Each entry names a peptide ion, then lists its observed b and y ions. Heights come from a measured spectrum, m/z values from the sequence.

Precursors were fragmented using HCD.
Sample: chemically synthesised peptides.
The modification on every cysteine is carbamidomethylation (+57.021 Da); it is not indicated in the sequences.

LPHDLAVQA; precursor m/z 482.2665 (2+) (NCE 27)
874.478=80 b8;
746.420=999 b7;
647.351=969 b6;
576.314=90 b5;
463.230=100 b4;
437.743=110 b8++;
373.713=110 b7++;
348.203=20 b3;
324.179=50 b6++;
317.182=50 y3;
218.114=310 y2

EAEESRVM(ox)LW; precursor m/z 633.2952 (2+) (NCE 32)
1065.503=479 y8;
1061.493=274 b9;
948.409=370 b8;
936.461=588 y7;
807.418=588 y6;
801.374=137 b7;
720.386=137 y5;
702.305=164 b6;
330.130=110 b3;
318.181=534 y2;
205.097=999 y1;
201.087=383 b2

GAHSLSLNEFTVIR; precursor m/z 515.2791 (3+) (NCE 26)
909.442=210 b9;
878.473=150 y7;
780.400=150 b8;
764.430=190 y6;
666.357=220 b7;
635.388=779 y5;
579.283=30 b11++;
553.273=160 b6;
488.319=999 y4;
466.241=50 b5;
455.225=190 b9++;
439.740=30 y7++;
390.704=70 b8++;
387.271=330 y3;
353.157=50 b4;
333.682=60 b7++;
318.197=80 y5++;
288.203=190 y2;
266.125=20 b3;
244.663=60 y4++;
194.139=20 y3++;
175.119=90 y1